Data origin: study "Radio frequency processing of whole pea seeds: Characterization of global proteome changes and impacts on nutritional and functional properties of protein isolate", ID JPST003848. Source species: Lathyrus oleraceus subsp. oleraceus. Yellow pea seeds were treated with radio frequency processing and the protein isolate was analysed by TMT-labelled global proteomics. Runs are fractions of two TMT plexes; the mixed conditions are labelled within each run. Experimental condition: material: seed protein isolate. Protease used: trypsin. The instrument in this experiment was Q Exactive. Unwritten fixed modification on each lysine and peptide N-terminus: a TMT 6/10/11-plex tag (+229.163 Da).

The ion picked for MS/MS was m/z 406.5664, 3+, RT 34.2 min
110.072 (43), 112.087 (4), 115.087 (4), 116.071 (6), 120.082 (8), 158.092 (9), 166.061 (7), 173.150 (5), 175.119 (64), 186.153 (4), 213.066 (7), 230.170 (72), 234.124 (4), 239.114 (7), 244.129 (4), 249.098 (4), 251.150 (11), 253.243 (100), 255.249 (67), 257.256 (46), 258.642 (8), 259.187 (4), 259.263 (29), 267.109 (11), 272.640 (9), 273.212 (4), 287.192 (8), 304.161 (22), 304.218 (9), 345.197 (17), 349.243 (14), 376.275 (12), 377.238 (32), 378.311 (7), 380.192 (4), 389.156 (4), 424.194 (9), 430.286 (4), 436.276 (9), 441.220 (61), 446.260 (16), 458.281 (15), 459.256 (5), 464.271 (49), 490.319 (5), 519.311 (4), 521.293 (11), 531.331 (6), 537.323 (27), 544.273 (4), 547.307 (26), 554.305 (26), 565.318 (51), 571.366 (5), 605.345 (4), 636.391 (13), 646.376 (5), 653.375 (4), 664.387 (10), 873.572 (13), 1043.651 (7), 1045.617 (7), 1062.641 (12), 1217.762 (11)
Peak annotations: 110.07 [immonium H], 112.09 [immonium R-NH3], 120.08 [immonium F], 158.09 [y1-NH3+], 175.12 [y1+], 230.17 [tag ion], 239.11 [HE-CO internal], 249.10 [HE-H2O internal], 251.15 [IH internal], 267.11 [HE internal], 304.16 [y2+], 349.24 [a1+], 377.24 [b1+], 380.19 [IHE internal], 424.19 [y3-NH3+], 436.28 [a2+], 441.22 [y3+], 446.26 [b2-H2O+], 464.27 [b2+], 537.32 [a3+], 547.31 [b3-H2O+], 554.31 [y4+], 565.32 [b3+], 636.39 [a4+], 646.38 [b4-H2O+], 653.38 [y5+], 664.39 [b4+]
Proposed peptide: FSTVIHER (0.99)
Molecular formula: C52[13C]4H89N14[15N]O15
Intensity explained: 56%
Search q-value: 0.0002
Precursor neutral mass: 1216.677 Da